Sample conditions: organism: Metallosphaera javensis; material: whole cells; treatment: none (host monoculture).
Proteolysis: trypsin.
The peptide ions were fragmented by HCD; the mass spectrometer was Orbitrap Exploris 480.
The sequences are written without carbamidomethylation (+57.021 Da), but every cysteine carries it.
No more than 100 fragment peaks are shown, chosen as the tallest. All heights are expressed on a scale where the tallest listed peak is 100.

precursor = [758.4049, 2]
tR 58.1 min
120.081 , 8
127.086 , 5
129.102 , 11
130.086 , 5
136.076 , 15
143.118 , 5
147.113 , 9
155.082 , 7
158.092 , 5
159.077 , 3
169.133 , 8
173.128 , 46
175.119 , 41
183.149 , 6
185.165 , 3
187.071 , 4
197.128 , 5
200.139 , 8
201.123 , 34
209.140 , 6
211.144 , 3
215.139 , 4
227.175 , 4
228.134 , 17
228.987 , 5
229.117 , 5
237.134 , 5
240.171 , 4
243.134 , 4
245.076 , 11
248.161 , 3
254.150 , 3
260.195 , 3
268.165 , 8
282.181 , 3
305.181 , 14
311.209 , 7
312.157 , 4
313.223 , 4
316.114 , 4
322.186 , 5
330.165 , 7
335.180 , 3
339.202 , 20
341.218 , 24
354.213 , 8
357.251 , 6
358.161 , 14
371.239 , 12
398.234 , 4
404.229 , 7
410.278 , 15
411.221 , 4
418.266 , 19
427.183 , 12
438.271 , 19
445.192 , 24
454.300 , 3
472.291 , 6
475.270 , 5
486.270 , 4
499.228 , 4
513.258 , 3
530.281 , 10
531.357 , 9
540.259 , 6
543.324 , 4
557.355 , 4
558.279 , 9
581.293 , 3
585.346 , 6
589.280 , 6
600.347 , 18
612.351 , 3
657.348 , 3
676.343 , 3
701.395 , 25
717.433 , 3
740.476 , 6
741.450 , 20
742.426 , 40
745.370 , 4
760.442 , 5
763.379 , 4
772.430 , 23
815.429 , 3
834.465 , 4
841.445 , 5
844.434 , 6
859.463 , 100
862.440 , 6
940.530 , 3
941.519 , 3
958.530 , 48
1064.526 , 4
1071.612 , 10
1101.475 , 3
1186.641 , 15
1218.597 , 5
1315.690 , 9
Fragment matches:
158.092: y(1)-NH3
159.077: int SA
169.133: int PV-CO
173.128: a(2)
175.119: y(1)
197.128: int PV
201.123: b(2)
215.139: int LE-CO
229.117: int DL
243.134: int LE
245.076: int ED
312.157: b(3)-H2O
330.165: b(3)
354.213: y(3)-NH3
358.161: int LED
371.239: y(3)
427.183: b(4)-H2O
445.192: b(4)
472.291: y(4)
530.281: a(5)
543.324: y(5)
558.279: b(5)
600.347: y(6)
657.348: b(6)
701.395: y(7)
772.430: y(8)
841.445: y(9)-H2O
859.463: y(9)
958.530: y(10)
1071.612: y(11)
1186.641: y(12)
1315.690: y(13)
Peptide call: SLEDLVSATGATPVR [99%]
Mods: none
Formula: C64H110N18O24
Mass error: +0.8 ppm
Explained intensity: 52%
Observed mass: 1514.795 Da
Peptide ends: one end was not made by the enzyme
Order taken from the database: S1-L2, P13-V14